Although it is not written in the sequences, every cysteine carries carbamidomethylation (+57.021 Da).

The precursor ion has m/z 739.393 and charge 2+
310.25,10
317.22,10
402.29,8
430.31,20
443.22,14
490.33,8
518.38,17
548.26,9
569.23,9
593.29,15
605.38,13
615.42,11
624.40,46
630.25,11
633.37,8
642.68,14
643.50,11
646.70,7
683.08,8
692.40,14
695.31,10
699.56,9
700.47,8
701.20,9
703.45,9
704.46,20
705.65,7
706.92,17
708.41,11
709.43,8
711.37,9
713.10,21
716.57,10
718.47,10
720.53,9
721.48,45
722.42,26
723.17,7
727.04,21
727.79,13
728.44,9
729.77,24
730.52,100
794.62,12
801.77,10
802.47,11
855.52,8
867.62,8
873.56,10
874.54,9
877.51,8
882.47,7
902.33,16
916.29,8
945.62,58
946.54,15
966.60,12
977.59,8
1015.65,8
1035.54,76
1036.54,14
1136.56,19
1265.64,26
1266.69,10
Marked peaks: 443.22 (b4), 490.33 (y4), 518.38 (y9++), 605.38 (y5), 624.40 (y11-H2O++), 633.37 (y11++), 683.08 (y12++), 704.46 (y6), 705.65 (y6 isotope), 730.52 (precursor-H2O++), 855.52 (b8-H2O), 873.56 (b8), 1035.54 (y9), 1036.54 (y9 isotope), 1136.56 (y10), 1265.64 (y11), 1266.69 (y11 isotope)
ID: LVETPSFVDTEIK - 0.99
PTMs: none
Monoisotopic mass: 1476.7712 Da
Explained intensity: 39%
Cleavages seen: 7 of 12
Protein's organism: Magallana gigas
Neutral mass: 1476.771 Da

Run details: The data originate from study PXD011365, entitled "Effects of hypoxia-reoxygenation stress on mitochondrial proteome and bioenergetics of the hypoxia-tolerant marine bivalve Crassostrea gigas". The biological material was derived from Magallana gigas. Experimental condition: material: gill mitochondria; extract: phosphoprotein-enriched mitochondrial proteins. The sample was digested using trypsin. Fragment masses are of low resolution, good to about 0.5 m/z.